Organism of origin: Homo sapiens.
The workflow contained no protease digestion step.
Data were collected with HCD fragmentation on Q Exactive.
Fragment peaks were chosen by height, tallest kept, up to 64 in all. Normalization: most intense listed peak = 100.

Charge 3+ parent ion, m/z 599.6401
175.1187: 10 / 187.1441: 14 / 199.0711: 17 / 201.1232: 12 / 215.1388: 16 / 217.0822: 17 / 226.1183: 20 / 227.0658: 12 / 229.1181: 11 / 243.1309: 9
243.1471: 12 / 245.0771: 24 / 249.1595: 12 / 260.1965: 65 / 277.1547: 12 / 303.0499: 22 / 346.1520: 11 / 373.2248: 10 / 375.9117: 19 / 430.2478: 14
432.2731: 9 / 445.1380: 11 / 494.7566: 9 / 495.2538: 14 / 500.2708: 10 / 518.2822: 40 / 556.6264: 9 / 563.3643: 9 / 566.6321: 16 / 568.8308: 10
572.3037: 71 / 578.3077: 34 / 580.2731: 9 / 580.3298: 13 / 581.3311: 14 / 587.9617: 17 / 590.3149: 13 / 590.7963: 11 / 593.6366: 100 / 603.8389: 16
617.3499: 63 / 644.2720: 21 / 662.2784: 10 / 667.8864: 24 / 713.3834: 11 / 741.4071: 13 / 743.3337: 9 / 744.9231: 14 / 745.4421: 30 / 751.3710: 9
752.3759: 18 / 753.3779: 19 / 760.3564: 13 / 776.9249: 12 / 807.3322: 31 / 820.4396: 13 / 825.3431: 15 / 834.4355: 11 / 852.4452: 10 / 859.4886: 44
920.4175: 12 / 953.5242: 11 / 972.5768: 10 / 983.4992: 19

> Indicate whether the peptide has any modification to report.
Yes, the peptide has oxidation on M4.

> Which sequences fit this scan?
EDAM(ox)KAYINKVEELK (secure)

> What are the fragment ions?
260.1965 [y2]; 518.2822 [y4]; 617.3499 [y5]; 745.4421 [y6]; 373.2248 [y6++]; 859.4886 [y7]; 430.2478 [y7++]; 972.5768 [y8]; 603.8389 [y10++]; 667.8864 [y11++]; 741.4071 [y12++]; 776.9249 [y13++]; 834.4355 [y14++]; 556.6264 [y14+++]; 245.0771 [b2]; 662.2784 [b6]; 825.3431 [b7]; 500.2708 [y4-H2O]; 744.9231 [y13-CH4SO++]; 227.0658 [b2-H2O]; 445.1380 [b4-H2O]; 644.2720 [b6-H2O]; 807.3322 [b7-H2O]; 920.4175 [b8-H2O]; 760.3564 [b13-H2O++]; 217.0822 [a2]; 578.3077 [prec-CH4SO+++]; 593.6366 [prec-H2O+++]; 201.1232 [VE-CO internal]; 229.1181 [VE internal]; 243.1471 [NK internal]; 249.1595 [YI-CO internal]; 277.1547 [YI internal]